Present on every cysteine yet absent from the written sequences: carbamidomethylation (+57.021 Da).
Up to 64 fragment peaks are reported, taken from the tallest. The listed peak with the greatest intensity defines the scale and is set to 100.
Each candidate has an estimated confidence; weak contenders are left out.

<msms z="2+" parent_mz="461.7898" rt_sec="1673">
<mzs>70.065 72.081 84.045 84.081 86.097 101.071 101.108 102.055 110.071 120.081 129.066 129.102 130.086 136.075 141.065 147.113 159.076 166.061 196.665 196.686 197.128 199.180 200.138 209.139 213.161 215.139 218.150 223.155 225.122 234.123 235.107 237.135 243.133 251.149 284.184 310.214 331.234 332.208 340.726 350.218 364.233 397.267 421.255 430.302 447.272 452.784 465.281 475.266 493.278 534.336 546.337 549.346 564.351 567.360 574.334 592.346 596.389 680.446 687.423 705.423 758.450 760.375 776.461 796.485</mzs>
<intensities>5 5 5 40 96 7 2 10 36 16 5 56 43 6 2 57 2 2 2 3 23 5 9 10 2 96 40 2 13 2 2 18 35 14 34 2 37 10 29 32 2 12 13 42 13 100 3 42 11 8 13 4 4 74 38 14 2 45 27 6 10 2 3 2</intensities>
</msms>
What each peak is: 72.081 immonium V | 84.045 immonium E-H2O | 84.081 immonium K-NH3 | 86.097 immonium L/I | 101.108 immonium K | 102.055 a1 | 110.071 immonium H | 129.102 y1-H2O | 130.086 y1-NH3 | 147.113 y1 | 200.138 y2-H2O | 209.139 int. HV-CO | 213.161 int. VL | 215.139 a2 | 218.150 y2 | 223.155 int. IH-CO | 225.122 b2-H2O | 237.135 int. HV | 243.133 b2 | 251.149 int. IH | 284.184 y5++ | 331.234 y3 | 340.726 y6++ | 350.218 int. IHV | 364.233 int. LIH | 397.267 y7++ | 421.255 int. HVLA | 430.302 y4 | 452.784 p-H2O++ | 465.281 a4 | 475.266 b4-H2O | 493.278 b4 | 564.351 a5 | 567.360 y5 | 574.334 b5-H2O | 592.346 b5 | 680.446 y6 | 687.423 b6-H2O | 705.423 b6 | 758.450 b7-H2O | 776.461 b7
ID: ELIHVLAK (99%)
Formula: C43H75N11O11
Intensity explained: 89%
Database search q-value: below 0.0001
Protein match: Phosphoribosylformylglycinamidine synthase (SMACR_03769, A0A8S8ZIR4)
Observed mass: 921.565 Da

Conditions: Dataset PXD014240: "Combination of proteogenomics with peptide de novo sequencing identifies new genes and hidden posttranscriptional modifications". Taxon: Sordaria macrospora. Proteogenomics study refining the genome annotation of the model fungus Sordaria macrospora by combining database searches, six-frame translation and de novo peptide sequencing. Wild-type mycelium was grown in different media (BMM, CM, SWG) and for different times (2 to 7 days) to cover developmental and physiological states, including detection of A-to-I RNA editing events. The sample: strain: R19027 (wild type); genotype: wild type; genome: PRJNA391581; material: mycelium; time: 7 days; medium: BMM liquid medium; method: trypsin digestion, pH 8. Proteolysis: trypsin.